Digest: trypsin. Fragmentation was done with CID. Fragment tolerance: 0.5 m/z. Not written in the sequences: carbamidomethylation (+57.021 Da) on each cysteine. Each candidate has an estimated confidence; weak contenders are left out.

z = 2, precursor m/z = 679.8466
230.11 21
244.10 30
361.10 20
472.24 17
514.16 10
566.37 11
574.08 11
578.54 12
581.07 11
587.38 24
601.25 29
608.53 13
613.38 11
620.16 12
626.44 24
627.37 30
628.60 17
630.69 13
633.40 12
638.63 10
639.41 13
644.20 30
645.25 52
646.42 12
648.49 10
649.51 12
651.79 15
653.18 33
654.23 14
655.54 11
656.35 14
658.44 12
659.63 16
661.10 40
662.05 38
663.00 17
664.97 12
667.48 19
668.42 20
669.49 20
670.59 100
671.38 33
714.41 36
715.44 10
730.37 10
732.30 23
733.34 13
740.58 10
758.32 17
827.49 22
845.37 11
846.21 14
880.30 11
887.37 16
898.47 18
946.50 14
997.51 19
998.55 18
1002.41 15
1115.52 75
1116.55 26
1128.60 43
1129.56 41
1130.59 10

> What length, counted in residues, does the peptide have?
12 residues long.

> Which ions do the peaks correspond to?
ion	m/z
y2 +PK	244.10
y4 +DI	472.24
y5 +E	601.25
y6 +I	714.41
y7 +L	827.49
y8 +A	898.47
y11²⁺ +MEE	644.20
b6	645.25
b7 +I	758.32
b8 +E	887.37
b9 +D	1002.41
b10 +I	1115.52
b5-H2O	514.16
a7	730.37
precursor-H2O²⁺	670.59
b6 iso1	646.42
y6 iso1	715.44
b10 iso1	1116.55

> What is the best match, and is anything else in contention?
AMEEALIEDIPK, confident

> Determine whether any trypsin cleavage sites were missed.
There are none.

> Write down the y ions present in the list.
y2, y4, y5, y6, y7, y8 and y11.

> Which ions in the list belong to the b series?
b6, b7, b8, b9 and b10.